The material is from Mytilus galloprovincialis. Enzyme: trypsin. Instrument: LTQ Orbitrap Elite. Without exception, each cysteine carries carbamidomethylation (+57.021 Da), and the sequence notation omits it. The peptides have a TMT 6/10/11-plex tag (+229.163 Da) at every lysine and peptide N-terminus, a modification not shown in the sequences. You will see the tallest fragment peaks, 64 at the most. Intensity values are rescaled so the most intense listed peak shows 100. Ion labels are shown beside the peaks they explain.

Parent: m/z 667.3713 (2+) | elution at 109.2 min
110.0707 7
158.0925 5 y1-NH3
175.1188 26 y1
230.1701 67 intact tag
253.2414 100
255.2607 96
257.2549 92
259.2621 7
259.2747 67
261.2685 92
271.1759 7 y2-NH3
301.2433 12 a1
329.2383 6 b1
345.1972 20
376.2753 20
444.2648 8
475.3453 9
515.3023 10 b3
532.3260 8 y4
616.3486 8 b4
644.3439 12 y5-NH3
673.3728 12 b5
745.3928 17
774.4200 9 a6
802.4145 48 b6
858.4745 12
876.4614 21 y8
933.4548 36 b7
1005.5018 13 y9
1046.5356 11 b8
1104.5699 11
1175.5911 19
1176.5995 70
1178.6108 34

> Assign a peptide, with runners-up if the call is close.
VQ(deam)GTGEMILR [near certain]

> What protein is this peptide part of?
Protocadherin Fat 4 (MGAL_10B034326, A0A8B6E396), residues 1252 to 1261.

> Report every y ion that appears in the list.
y1, y4, y8 and y9.

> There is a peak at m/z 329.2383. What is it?
At m/z 329.2383 the ion is b1, which denotes the first residue (V), charge 1+.

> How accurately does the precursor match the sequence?
Calculated m/z 667.3710 implies an error of +0.5 ppm.